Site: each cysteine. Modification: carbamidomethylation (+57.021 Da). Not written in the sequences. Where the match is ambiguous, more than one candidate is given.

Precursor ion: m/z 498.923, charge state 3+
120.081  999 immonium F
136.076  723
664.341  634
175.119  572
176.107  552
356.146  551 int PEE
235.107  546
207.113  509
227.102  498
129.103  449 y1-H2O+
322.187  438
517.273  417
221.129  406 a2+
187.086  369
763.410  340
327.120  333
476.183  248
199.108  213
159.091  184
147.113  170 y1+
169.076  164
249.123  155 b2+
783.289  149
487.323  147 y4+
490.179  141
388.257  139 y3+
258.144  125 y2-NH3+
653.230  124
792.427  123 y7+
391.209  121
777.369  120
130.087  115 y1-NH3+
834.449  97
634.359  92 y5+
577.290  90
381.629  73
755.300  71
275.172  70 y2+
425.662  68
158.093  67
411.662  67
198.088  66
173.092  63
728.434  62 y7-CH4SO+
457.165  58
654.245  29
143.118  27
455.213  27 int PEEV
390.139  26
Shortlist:
1. FTPEEVSAM(ox)VLQK | very strong, 99%
Elemental formula: C66H107N15O22S
Matched intensity: 31%
Protein match: Glucose-regulated protein 78 (LMXM_28_1200, E9AZT9)
Residues: 146-158
Precursor neutral mass: 1493.747 Da
Stretches of unproven order: F1-T2, P3-V6, S7-A8

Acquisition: The biological material was derived from Leishmania mexicana MHOM/GT/2001/U1103. Conditions of this sample: run type: fraction series; time: promastigote stage; material: deflagellated cell bodies; extract: detergent-soluble (1% octylglucoside supernatant); fraction: gel slice 3. The sample was digested using trypsin. The instrument used was Q Exactive.